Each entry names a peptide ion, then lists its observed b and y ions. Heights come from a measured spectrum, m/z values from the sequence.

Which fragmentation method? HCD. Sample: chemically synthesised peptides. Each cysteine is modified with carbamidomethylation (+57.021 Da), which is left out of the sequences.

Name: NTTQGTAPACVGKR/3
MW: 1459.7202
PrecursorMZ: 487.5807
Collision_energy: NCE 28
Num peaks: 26
175.119 4 y1
216.098 47 b2
230.156 2 y4²⁺
303.214 1 y2
310.171 4 y5²⁺
317.146 3 b3
345.689 1 y6²⁺
360.235 12 y3
394.216 74 y7²⁺
429.734 24 y8²⁺
445.204 2 b4
459.304 11 y4
480.258 12 y9²⁺
502.226 1 b5
508.769 100 y10²⁺
572.798 44 y11²⁺
603.273 1 b6
619.334 15 y5
623.322 88 y12²⁺
673.846 14 y13²⁺
690.372 10 y6
787.424 57 y7
842.400 1 b9
858.461 10 y8
959.509 4 y9
1016.531 16 y10

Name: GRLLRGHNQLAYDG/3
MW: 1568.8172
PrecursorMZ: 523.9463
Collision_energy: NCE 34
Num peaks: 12
191.066 22 y2
214.130 2 b2
327.214 1 b3
354.130 4 y3
395.743 5 b7²⁺
452.765 14 b8²⁺
516.794 70 b9²⁺
573.336 49 b10²⁺
596.399 1 b5
608.855 100 b11²⁺
690.386 14 b12²⁺
747.900 6 b13²⁺

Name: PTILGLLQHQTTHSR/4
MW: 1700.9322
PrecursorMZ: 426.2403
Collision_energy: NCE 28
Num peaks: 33
175.119 4 y1
199.108 18 b2
200.109 6 y3²⁺
250.632 1 y4²⁺
262.151 11 y2
289.479 6 y7³⁺
312.192 9 b3
332.165 1 y8³⁺
365.186 3 y6²⁺
369.860 10 y9³⁺
399.210 15 y3
407.555 5 y10³⁺
425.276 4 b4
426.562 13 y11³⁺
433.715 52 y7²⁺
482.297 14 b5
497.744 14 y8²⁺
500.258 7 y4
501.951 6 y13³⁺
535.634 2 y14³⁺
551.324 2 b10²⁺
554.286 40 y9²⁺
595.381 15 b6
601.305 15 y5
610.828 14 y10²⁺
639.339 100 y11²⁺
695.881 97 y12²⁺
708.465 2 b7
729.364 20 y6
752.423 3 y13²⁺
866.423 11 y7
994.481 3 y8
1107.565 1 y9